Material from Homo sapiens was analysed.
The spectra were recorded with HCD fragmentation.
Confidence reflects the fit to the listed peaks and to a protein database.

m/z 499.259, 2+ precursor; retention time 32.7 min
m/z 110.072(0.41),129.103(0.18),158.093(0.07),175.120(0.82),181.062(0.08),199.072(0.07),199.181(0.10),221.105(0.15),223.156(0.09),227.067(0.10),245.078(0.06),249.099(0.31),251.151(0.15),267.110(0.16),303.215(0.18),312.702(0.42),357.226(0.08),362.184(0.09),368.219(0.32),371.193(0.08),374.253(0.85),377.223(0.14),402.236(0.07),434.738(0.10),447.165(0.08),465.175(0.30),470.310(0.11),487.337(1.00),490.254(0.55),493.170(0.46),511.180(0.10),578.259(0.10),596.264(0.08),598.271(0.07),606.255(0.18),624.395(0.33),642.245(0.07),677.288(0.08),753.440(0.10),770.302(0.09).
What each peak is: 175.120 is y1+; 303.215 is y2+; 374.253 is y3+; 487.337 is y4+; 624.395 is y5+; 312.702 is y5++; 753.440 is y6+; 377.223 is y6++; 434.738 is y7++; 245.078 is b2+; 511.180 is b4+; 158.093 is y1-NH3+; 357.226 is y3-NH3+; 470.310 is y4-NH3+; 368.219 is y6-H2O++; 227.067 is b2-H2O+; 493.170 is b4-H2O+; 606.255 is b5-H2O+; 677.288 is b6-H2O+; 490.254 is precursor-H2O++; 223.156 is HL-CO internal; 249.099 is EH-H2O internal; 251.151 is HL internal; 267.110 is EH internal; 110.072 is H immonium
Top candidate: EDEHLAKR
Conf.: near certain, 99%
PTMs: none
Formula: C41H68N14O15
Theoretical neutral mass: 996.4989 Da
From protein: Nuclear valosin-containing protein-like (NVL, O15381)
Protein's organism: Homo sapiens
Observed mass: 996.503 Da